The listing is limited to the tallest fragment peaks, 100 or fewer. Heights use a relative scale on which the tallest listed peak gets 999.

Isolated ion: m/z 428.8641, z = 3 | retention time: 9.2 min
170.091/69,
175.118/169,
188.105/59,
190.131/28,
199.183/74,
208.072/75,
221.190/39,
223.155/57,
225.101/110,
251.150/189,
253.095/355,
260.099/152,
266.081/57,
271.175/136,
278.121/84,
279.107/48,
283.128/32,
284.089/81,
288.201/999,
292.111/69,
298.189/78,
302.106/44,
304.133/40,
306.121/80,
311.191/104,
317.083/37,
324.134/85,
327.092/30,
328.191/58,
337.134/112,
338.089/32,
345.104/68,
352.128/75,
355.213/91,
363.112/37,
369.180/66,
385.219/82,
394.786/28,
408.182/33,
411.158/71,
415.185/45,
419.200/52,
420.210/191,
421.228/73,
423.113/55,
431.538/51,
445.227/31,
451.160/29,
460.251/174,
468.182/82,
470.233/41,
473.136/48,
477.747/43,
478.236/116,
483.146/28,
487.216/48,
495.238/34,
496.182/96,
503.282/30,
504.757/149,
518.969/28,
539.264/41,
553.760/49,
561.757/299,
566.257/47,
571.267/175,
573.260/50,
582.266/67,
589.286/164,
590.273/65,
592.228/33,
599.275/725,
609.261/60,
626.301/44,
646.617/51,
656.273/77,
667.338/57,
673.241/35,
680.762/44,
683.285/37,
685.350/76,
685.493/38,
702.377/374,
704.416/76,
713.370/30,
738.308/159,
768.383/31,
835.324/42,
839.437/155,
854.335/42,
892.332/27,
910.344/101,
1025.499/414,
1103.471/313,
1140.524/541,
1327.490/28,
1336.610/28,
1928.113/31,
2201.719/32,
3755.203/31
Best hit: SGDADHLEGDLR (very strong)
Mods: none | Formula: C51H81N17O22 | Theoretical neutral mass: 1283.5742 Da | Protein: Uncharacterized protein (VNG_1250H, Q9HQA6) | Position in protein: 199-210 | Observed mass: 1283.570 Da | Order not shown by the fragments: A4-D5, G9-D10
Fragment assignments: y1 at 175.118, y2 at 288.201, y4 at 460.251, y5 at 589.286, y6 at 702.377, y7 at 839.437, y9 at 1025.499, y10 at 1140.524, y11²⁺ at 599.275, b6²⁺ at 292.111, y2-NH3 at 271.175, y3-H2O at 385.219, y6-NH3 at 685.350, y10-H2O²⁺ at 561.757, y11-H2O²⁺ at 590.273, internal HL-CO at 223.155, internal HL at 251.150

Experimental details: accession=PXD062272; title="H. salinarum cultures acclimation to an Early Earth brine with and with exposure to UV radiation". The biological material was derived from Halobacterium salinarum NRC-1. The study tests whether acclimation of Halobacterium salinarum to Early Earth and Mars analogue brines changes cell envelope composition and affects how well envelope proteins survive UV irradiation in brine. Cell envelope extracts from control and brine-acclimated cultures were incubated in a chaotropic brine (E2), with or without UV exposure, and their proteins were profiled by LC-MS/MS. Conditions of this sample: strain: NRC-1; material: cell envelope extract; extract: cell envelope proteins, tryptic digest. The protease here was trypsin. Acquisition was done on maXis.